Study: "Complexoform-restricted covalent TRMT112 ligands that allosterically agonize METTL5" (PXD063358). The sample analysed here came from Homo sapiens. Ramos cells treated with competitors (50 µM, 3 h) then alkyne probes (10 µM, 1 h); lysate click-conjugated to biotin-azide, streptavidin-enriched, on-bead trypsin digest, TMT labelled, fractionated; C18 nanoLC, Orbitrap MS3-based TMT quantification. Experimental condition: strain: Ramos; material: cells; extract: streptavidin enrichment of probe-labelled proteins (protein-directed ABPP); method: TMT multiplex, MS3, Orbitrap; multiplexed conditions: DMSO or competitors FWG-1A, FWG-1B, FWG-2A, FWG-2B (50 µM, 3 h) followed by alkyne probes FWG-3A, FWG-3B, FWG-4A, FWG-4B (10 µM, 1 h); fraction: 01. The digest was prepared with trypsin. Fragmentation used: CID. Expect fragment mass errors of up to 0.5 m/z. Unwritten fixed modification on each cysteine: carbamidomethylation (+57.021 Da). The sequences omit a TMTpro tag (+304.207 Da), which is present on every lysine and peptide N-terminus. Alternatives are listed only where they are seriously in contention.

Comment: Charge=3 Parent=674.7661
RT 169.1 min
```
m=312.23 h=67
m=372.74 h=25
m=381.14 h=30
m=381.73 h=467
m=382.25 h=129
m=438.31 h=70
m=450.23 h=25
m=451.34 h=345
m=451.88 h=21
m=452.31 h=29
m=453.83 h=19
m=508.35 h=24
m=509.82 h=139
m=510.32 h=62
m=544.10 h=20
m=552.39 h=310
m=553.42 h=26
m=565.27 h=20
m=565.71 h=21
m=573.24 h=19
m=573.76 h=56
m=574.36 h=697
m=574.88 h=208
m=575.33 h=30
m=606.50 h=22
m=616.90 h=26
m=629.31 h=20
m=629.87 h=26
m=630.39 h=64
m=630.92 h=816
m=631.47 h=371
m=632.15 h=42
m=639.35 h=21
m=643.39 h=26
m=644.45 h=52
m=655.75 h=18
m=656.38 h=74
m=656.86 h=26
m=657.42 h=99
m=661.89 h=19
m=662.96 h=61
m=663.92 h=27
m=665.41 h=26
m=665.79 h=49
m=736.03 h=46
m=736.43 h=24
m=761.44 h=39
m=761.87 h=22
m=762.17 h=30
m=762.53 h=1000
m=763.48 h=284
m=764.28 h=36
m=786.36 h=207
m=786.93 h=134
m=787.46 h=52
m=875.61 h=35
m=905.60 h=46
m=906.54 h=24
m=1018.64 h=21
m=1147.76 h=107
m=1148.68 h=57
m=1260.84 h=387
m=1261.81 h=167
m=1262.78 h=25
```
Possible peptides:
1. ILIFNIEIPITK, 0.99
Precursor error: -1.0 ppm
Bonds covered: 8 of 11
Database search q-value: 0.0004
Neutral mass: 2021.276 Da
Peak assignments: 381.73 y4 2+; 438.31 y5 2+; 451.34 y1; 509.82 b6 2+; 552.39 y2; 553.42 y2 M+1; 574.36 b7 2+; 630.92 b8 2+; 644.45 b3; 665.41 y3; 736.03 b10 2+; 762.53 y4; 763.48 y4 M+1; 786.36 b11 2+; 875.61 y5; 905.60 b5; 906.54 b5 M+1; 1018.64 b6; 1147.76 b7; 1148.68 b7 M+1; 1260.84 b8; 1261.81 b8 M+1